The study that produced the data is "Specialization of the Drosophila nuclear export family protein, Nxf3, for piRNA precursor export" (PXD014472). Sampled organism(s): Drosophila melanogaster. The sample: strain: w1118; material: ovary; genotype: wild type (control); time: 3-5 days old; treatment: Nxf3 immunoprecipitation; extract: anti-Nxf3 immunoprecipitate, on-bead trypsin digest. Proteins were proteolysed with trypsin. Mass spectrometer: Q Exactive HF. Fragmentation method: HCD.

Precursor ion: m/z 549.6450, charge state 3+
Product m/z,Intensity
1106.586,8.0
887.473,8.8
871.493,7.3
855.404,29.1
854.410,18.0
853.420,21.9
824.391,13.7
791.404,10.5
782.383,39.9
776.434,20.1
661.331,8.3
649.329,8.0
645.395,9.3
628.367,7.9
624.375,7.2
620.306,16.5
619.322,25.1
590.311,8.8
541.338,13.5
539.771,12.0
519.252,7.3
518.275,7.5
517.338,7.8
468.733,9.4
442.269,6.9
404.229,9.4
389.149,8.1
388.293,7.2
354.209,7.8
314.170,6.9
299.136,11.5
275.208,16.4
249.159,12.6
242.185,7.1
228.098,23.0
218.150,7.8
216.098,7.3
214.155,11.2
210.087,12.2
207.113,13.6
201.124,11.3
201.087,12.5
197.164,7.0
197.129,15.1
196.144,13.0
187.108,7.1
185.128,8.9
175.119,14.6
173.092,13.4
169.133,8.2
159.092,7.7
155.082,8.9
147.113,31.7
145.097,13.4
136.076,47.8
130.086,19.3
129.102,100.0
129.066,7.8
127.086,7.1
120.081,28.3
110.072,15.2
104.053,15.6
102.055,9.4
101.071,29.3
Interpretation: KLAEVTTQMQEIKK
Match confidence: firm
Precursor mass error: +3.6 ppm
Bonds covered: 9 of 13
Neutral mass: 1645.913 Da
Order taken from the database: K1-L2, A3-E4, T6-Q8
What each peak is: immonium Q 101.07; immonium E 102.06; immonium M 104.05; y1-H2O 129.10; y1-NH3 130.09; y1 147.11; b2 242.19; y2 275.21; LAE internal 314.17; y3 388.29; MQE internal 389.15; b4 442.27; y4 517.34; b5 541.34; b6-H2O 624.38; y5-NH3 628.37; y5 645.40; y6 776.43; b8 871.49; y7-NH3 887.47; y9 1106.59